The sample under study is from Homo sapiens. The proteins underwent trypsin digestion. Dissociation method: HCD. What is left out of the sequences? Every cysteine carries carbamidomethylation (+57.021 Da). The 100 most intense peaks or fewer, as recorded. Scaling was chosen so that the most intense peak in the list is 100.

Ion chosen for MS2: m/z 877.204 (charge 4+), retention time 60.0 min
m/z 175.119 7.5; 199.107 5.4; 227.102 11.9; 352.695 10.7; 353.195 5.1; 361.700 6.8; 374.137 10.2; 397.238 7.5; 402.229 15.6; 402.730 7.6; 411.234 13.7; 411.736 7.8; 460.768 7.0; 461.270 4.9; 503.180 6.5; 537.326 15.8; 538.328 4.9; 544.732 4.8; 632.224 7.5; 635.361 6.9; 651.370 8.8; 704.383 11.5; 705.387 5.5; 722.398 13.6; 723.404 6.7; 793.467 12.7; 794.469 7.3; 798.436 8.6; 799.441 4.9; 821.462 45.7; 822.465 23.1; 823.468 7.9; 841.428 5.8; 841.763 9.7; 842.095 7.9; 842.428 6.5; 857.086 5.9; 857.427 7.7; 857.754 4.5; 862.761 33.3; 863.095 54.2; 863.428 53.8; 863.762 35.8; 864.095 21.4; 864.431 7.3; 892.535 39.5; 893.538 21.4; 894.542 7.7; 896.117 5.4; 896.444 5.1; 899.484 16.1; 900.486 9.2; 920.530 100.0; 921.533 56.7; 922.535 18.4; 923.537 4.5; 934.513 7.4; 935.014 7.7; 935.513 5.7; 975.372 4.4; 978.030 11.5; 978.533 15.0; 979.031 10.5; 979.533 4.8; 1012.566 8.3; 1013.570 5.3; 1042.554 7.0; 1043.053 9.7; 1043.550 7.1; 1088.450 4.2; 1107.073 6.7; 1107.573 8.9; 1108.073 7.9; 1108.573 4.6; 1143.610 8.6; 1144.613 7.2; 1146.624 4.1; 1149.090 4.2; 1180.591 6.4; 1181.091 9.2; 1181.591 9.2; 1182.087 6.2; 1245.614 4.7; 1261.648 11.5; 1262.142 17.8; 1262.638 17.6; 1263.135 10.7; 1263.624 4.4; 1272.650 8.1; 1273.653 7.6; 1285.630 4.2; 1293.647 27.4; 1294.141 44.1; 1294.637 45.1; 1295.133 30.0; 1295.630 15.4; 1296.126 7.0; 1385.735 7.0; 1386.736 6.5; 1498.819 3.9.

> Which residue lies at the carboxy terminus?
R = arginine.

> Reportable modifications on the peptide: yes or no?
Yes, list oxidation on M12.

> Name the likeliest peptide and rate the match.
{"GPRPVQSVVPEM[+15.9949]EESGAQLLLEMLTFNPHKR": "almost certain, 99%"}

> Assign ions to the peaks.
175.119	y1+
199.107	internal PE-CO
227.102	internal PE
352.695	b7-H2O++
353.195	b7-H2O++ M+1
361.700	b7++
374.137	internal PEM[+15.9949]
402.229	b8-H2O++
402.730	b8-H2O++ M+1
411.234	b8++
411.736	b8++ M+1
460.768	b9++
461.270	b9++ M+1
503.180	internal PEM[+15.9949]E
537.326	y4+
538.328	y4+ M+1
632.224	internal PEM[+15.9949]EE
635.361	b6+
651.370	y5+
704.383	b7-H2O+
705.387	b7-H2O+ M+1
722.398	b7+
723.404	b7+ M+1
793.467	a8+
794.469	a8+ M+1
798.436	y6+
799.441	y6+ M+1
821.462	b8+
822.465	b8+ M+1
823.468	b8+ M+2
862.761	y22+++
863.095	y22+++ M+1
863.428	y22+++ M+2
863.762	y22+++ M+3
892.535	a9+
893.538	a9+ M+1
894.542	a9+ M+2
899.484	y7+
900.486	y7+ M+1
920.530	b9+
921.533	b9+ M+1
922.535	b9+ M+2
923.537	b9+ M+3
934.513	y16++
935.014	y16++ M+1
935.513	y16++ M+2
978.030	y17++
978.533	y17++ M+1
979.031	y17++ M+2
979.533	y17++ M+3
1012.566	y8+
1013.570	y8+ M+1
1042.554	y18++
1043.053	y18++ M+1
1043.550	y18++ M+2
1107.073	y19++
1107.573	y19++ M+1
1108.073	y19++ M+2
1108.573	y19++ M+3
1143.610	y9+
1144.613	y9+ M+1
1146.624	b11+
1180.591	y20++
1181.091	y20++ M+1
1181.591	y20++ M+2
1182.087	y20++ M+3
1272.650	y10+
1273.653	y10+ M+1
1385.735	y11+
1386.736	y11+ M+1
1498.819	y12+